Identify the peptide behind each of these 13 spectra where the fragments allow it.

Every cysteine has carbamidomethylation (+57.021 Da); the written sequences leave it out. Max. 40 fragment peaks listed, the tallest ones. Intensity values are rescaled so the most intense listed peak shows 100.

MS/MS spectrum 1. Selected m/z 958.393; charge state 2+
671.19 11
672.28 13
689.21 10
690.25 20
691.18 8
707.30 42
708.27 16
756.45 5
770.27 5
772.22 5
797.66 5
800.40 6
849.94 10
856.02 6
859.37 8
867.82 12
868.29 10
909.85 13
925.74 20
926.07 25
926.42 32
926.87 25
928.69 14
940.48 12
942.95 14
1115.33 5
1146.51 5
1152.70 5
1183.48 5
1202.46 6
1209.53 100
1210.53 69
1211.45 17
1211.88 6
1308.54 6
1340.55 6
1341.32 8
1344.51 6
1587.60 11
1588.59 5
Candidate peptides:
- TSSGNEMPPQDAEGWFY (confidence 0.90)
PTMs: none
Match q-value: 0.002
Order not shown by the fragments: T1-E6, P8-D11, A12-E13, G14-W15, F16-Y17
Peak labels: y6 at 772.22 | y10 at 1209.53 | y11 at 1340.55 | b7 at 707.30 | b13 at 1344.51 | b15 at 1587.60 | b7-H2O at 689.21 | b7-NH3 at 690.25 | b7-NH3 isotope at 691.18 | b7 isotope at 708.27 | y10 isotope at 1210.53 | b15 isotope at 1588.59

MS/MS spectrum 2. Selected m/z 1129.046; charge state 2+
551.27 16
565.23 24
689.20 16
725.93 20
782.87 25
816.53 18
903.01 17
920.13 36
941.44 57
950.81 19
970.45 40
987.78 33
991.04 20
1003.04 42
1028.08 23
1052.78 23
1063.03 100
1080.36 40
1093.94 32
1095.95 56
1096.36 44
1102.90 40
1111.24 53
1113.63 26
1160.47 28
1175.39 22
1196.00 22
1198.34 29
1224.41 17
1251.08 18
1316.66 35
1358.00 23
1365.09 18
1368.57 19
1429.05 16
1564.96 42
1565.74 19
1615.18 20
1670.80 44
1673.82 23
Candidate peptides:
- NIPMMPAGEPVLEAIFEVDAN (confidence 0.60)
Peak labels: y12 at 1316.66 | y16 at 1670.80 | b9 at 941.44

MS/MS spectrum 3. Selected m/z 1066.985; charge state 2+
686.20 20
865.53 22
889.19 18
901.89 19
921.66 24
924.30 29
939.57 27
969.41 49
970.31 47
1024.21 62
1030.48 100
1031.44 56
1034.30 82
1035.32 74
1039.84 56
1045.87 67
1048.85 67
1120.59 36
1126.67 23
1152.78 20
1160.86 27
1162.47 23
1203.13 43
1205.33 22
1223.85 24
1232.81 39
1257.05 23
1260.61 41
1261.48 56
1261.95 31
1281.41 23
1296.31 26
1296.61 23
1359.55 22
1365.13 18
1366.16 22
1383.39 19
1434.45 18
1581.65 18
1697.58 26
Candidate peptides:
- TFTVDVSSPTENGVFDPASY (confidence 0.75)
Peak labels: y9 at 969.41 | y12 at 1296.31 | y13 at 1383.39 | b14 at 1434.45 | b15 at 1581.65

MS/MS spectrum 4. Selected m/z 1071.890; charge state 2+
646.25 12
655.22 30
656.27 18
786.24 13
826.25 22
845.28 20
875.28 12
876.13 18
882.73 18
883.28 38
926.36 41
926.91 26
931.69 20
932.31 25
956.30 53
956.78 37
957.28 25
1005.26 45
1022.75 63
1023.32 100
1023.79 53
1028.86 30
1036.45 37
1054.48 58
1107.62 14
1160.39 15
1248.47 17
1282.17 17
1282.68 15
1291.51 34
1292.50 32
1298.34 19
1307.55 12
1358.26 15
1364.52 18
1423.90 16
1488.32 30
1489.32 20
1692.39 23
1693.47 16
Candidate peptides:
- EEEAKEES[+79.9663]DDDMGFGLFD (confidence 0.75)
Peak labels: y6 at 655.22 | y7 at 786.24 | y11 at 1298.34 | b7 at 845.28 | b12 at 1488.32 | b14 at 1692.39 | b15 2+ at 875.28 | b17 2+ at 1005.26 | b15-H3PO4 2+ at 826.25 | b16-H3PO4 2+ at 882.73 | b17-H3PO4 2+ at 956.30 | prec-H3PO4 2+ at 1023.32 | b12 isotope at 1489.32 | b14 isotope at 1693.47

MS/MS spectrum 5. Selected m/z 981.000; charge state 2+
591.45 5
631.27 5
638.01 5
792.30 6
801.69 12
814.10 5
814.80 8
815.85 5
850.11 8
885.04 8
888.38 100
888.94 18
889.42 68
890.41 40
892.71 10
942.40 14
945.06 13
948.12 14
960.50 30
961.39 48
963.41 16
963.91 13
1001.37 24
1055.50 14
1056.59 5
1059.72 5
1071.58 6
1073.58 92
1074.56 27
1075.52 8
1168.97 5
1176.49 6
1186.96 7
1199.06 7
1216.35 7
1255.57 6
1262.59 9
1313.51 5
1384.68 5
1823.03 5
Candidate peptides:
- EFQIIDTLLPGLQDEVM (confidence 0.60)
Peak labels: y8 at 888.38 | y9 at 1001.37 | b5 at 631.27 | b8 at 960.50 | b9 at 1073.58 | y12-NH3 at 1313.51 | b8-H2O at 942.40 | b9-H2O at 1055.50 | b9 isotope at 1074.56

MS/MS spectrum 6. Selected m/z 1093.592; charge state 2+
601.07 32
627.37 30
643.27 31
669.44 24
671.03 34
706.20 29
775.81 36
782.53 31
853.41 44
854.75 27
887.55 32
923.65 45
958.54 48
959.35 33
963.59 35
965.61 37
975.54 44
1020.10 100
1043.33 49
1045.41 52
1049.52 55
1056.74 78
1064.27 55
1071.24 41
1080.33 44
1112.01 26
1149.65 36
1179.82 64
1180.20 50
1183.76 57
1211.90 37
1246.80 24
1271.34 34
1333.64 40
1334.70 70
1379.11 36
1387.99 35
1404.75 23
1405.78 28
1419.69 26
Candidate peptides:
- DLLLLDVAPLSLGVGMQGDIF (confidence 0.45)
Peak labels: y13 at 1333.64 | y14 at 1404.75 | b7 at 782.53 | b8 at 853.41 | b14 at 1419.69

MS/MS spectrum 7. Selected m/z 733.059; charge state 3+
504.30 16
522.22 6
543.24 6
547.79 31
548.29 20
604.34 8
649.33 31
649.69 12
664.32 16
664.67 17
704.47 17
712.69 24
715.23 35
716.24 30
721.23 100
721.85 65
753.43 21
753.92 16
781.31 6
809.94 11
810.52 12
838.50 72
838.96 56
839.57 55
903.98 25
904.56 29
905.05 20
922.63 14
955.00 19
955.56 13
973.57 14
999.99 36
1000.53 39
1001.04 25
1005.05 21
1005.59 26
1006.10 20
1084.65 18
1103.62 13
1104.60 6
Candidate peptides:
- STTTMGLVQALSAHLGKPSIAN (confidence 0.90)
PTMs: none
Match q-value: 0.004
Source protein: C-1-tetrahydrofolate synthase, mitochondrial (MIS1, P09440)
Species: Saccharomyces cerevisiae
Order not shown by the fragments: S1-T2, V8-A10, S12-N22
Peak labels: y11 2+ at 547.79 | y12 2+ at 604.34 | y15 2+ at 753.43 | y16 2+ at 809.94 | y17 2+ at 838.50 | y18 2+ at 903.98 | y19 2+ at 955.00 | y20 2+ at 1005.05 | b5 at 522.22 | b11 at 1103.62 | y8-H2O at 781.31 | b11-H2O 2+ at 543.24 | b5-H2O or y10 2+ at 504.30 | b11 isotope at 1104.60

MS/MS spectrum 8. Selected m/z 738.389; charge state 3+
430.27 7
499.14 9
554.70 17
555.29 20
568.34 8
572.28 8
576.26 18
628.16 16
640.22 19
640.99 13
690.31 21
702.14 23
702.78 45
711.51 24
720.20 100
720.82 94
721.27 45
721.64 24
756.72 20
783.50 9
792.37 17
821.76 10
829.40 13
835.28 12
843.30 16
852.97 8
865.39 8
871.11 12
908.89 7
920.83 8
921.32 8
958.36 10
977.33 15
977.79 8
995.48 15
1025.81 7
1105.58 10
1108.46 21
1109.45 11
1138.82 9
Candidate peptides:
- MPAGEPVLEAIFEVDANGILK (confidence 0.90)
PTMs: none
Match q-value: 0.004
Order not shown by the fragments: M1-A10, V14-A16, L20-K21
Peak labels: y4 at 430.27 | y8 at 829.40 | y9 at 958.36 | y10 at 1105.58 | b10 at 995.48 | b11 at 1108.46 | b11 2+ at 554.70 | b12 2+ at 628.16 | b16 2+ at 835.28 | b18 2+ at 921.32 | b19 2+ at 977.79 | b11 isotope at 1109.45

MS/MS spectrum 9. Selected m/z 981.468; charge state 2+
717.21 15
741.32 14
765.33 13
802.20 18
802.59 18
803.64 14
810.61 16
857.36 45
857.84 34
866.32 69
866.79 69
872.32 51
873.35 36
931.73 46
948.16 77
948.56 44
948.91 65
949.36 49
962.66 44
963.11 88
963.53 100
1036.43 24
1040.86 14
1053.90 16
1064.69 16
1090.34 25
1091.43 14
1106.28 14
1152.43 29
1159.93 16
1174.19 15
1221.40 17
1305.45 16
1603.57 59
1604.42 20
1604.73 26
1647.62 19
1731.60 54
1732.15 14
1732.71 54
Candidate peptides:
- KWPTIDMPFSETGIQPD (confidence 0.75)
Peak labels: y10 at 1090.34 | y11 at 1221.40 | y15 at 1647.62 | b6 at 741.32 | b7 at 872.32 | b12 2+ at 717.21 | b14 at 1603.57 | b14 2+ at 802.20 | b15 at 1731.60 | b15 2+ at 866.32 | b7 isotope at 873.35 | y10 isotope at 1091.43 | b14 isotope at 1604.42

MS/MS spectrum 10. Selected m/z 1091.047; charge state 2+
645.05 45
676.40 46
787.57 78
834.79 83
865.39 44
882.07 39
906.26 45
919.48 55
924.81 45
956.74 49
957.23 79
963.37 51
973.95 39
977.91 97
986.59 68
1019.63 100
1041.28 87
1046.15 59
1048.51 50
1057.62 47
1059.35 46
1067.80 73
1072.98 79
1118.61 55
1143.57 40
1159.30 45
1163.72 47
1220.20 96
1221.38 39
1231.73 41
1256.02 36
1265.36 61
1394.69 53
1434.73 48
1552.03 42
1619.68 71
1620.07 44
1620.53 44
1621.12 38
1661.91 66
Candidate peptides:
- VFSLDPQYLVDDLRPEFAG (confidence 0.99)
PTMs: none
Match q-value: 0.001
Source protein: Small ribosomal subunit protein RACK1 (ASC1, P38011)
Species: Saccharomyces cerevisiae
Order not shown by the fragments: V1-S3, L4-D5, P6-Q7, D11-L13, P15-G19
Peak labels: y6 at 676.40 | y9 at 1019.63 | y10 at 1118.61 | y11 at 1231.73 | y12 at 1394.69 | y14 at 1619.68 | y16 2+ at 924.81 | b7 at 787.57 | b14 at 1661.91

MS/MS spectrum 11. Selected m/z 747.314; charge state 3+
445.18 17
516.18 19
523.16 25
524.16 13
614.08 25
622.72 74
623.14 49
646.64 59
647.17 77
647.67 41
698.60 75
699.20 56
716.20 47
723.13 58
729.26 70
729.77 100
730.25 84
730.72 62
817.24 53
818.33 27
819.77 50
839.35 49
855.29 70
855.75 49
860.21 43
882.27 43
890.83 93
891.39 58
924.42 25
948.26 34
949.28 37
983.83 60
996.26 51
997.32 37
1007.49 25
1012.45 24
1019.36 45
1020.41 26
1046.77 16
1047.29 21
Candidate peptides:
- MGGYNPMMNPQAMTDYYQK (confidence 0.90)
PTMs: none
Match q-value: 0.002
Source protein: Nuclear polyadenylated RNA-binding protein 4 (HRP1, Q99383)
Species: Saccharomyces cerevisiae
Order not shown by the fragments: M1-N5, P6-M8, P10-Q11, D15-Y17
Peak labels: y5 at 716.20 | y6 at 817.24 | y7 at 948.26 | y8 at 1019.36 | y10 2+ at 622.72 | b5 at 523.16 | b8 at 882.27 | b9 at 996.26 | b12 2+ at 647.17 | b17 2+ at 983.83 | b18 2+ at 1047.29 | y6 isotope at 818.33 | b9 isotope at 997.32 | y8 isotope at 1020.41

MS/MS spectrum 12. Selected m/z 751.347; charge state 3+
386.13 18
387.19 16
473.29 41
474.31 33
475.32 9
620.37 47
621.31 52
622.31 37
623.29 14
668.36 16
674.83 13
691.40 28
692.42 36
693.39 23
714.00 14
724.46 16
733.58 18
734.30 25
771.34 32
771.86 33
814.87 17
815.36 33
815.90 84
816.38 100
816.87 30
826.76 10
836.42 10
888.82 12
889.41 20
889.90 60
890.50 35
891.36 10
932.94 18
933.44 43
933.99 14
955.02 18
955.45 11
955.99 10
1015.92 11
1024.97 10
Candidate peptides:
- YQQATAAAAAAAAGMPGQFMPPM (confidence 0.60)
Peak labels: b7 at 734.30 | b15 2+ at 674.83 | b18 2+ at 816.38 | b19 2+ at 889.90 | b20 2+ at 955.02 | b4-H2O at 473.29

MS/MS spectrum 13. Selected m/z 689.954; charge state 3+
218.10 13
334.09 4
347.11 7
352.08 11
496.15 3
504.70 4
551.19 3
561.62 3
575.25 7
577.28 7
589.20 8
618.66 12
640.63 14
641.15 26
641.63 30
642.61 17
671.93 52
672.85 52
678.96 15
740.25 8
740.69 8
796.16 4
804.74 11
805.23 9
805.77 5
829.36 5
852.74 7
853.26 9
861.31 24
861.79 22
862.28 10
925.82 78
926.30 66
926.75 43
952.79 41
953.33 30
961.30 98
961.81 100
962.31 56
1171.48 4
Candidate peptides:
- HDVPQDSNDNNNEELEAQ (confidence 0.99)
PTMs: none
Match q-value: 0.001
Source protein: RNA polymerase II degradation factor 1 (DEF1, P35732)
Species: Saccharomyces cerevisiae
Order not shown by the fragments: H1-V3, P4-Q5, D6-D9, N12-E13
Peak labels: y2 at 218.10 | y3 at 347.11 | y5 at 589.20 | b3 at 352.08 | b5 at 577.28 | b9 2+ at 504.70 | b10 2+ at 561.62 | b11 2+ at 618.66 | b13 2+ at 740.69 | b14 2+ at 804.74 | b15 2+ at 861.31 | b16 2+ at 925.82 | b17 2+ at 961.81 | b3-H2O at 334.09

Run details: The sample is from Saccharomyces cerevisiae. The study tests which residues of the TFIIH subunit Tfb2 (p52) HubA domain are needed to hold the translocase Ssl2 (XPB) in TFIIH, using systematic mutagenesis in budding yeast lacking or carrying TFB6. Proteolysis: trypsin. The mass spectrometer used for acquisition was Orbitrap Eclipse. Fragment masses are of low resolution, good to about 0.5 m/z.